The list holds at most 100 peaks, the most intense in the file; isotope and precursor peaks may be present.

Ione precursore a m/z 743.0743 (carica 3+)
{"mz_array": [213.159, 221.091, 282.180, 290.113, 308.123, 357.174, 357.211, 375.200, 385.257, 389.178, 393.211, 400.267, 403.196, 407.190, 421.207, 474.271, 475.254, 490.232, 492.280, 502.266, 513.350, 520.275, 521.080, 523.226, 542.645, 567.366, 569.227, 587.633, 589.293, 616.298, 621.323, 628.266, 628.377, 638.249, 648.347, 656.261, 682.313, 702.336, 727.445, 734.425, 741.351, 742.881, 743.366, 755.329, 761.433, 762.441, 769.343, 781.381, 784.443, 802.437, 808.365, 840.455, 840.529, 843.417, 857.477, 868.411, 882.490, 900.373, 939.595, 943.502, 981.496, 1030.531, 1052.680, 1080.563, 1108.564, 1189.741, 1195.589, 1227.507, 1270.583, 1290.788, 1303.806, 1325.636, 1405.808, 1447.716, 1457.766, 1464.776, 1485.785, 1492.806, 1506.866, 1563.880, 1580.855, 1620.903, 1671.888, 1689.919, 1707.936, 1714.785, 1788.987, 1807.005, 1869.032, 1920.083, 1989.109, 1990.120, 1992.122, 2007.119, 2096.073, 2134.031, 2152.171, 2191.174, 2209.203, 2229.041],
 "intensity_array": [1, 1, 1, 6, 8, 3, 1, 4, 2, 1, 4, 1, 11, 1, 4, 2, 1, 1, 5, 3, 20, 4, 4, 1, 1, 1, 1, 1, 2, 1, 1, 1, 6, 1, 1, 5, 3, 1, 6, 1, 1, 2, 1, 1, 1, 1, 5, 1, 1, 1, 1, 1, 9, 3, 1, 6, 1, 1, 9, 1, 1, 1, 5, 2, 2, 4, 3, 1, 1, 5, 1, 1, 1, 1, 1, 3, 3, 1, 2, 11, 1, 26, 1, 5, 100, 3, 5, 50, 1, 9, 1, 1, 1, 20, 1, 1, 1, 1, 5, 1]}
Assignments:
1707.936  y16
1807.005  y17
1620.903  y15
2007.119  y19
513.350  y4
403.196  b4-H2O
1563.880  y14
840.529  y7
1920.083  y18
939.595  y8
308.123  b3
628.377  y5
727.445  y6
290.113  b3-H2O
1788.987  y17-H2O
1290.788  y11
492.280  a5
1689.919  y16-H2O
1052.680  y9
421.207  b4
1189.741  y10
520.275  b5
393.211  a4
502.266  b5-H2O
1506.866  y13
589.293  b6-H2O
2152.171  y20-H2O
1990.120  y19-H2O iso1
400.267  y3
802.437  y15-NH3++
1989.109  y19-H2O
1405.808  y12
357.211  int LVSG
213.159  int LV
221.091  b2
Interpretation: GYSLVSGGTDTHLVLVDLRPK (0.99)
Formula: C99H163N27O31
Precursor mass error: +0.1 ppm
Intensity explained: 76%
From protein: Serine hydroxymethyltransferase, mitochondrial (Shmt2, Q9CZN7)
Taxon: Mus musculus
Observed mass: 2226.201 Da

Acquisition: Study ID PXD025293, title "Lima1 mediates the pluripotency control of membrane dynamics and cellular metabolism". The sample analysed here came from Mus musculus. Conditions of this sample: treatment: proximity-dependent biotinylation of Lima1 interactors; extract: anti-biotin antibody enrichment of biotinylated peptides. The proteins had been digested by trypsin. Instrument used: timsTOF Pro. The peak lists were processed by MaxQuant, which moves fragments of known charge to their 1+ m/z.